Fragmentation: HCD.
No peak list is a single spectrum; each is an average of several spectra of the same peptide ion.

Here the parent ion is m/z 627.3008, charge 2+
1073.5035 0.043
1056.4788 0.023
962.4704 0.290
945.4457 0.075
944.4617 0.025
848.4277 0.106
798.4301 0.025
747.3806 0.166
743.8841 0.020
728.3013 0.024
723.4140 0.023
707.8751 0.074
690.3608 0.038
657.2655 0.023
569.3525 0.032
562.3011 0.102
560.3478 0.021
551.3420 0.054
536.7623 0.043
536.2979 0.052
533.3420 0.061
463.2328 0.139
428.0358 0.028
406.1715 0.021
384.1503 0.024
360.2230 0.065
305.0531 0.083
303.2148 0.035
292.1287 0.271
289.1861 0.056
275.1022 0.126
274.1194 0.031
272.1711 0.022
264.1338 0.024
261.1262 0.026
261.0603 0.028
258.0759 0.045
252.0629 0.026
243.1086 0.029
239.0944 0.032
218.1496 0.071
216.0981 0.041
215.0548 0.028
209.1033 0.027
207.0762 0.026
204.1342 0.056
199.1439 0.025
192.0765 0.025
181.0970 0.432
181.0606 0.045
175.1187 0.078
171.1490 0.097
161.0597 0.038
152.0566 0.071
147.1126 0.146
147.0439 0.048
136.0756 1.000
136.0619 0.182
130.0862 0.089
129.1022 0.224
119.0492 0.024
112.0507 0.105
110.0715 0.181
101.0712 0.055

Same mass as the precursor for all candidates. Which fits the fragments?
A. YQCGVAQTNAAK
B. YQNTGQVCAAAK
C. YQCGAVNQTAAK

The answer is B. Matching the b and y ions to the spectrum gives 5 for A, 12 for B and 5 for C.

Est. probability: 99%
What each peak is: 101.0712 [immonium Q], 129.1022 [y(1)-H2O], 130.0862 [y(1)-NH3], 136.0756 [immonium Y], 147.1126 [y(1)], 216.0981 [int. NT], 218.1496 [y(2)], 243.1086 [int. QN], 264.1338 [a(2)], 274.1194 [b(2)-H2O], 275.1022 [b(2)-NH3], 289.1861 [y(3)], 292.1287 [b(2)], 360.2230 [y(4)], 406.1715 [b(3)], 463.2328 [y(5)], 536.7623 [y(11)-H2O²⁺], 562.3011 [y(6)], 690.3608 [y(7)], 747.3806 [y(8)], 848.4277 [y(9)], 944.4617 [y(10)-H2O], 945.4457 [y(10)-NH3], 962.4704 [y(10)], 1073.5035 [y(11)-NH3]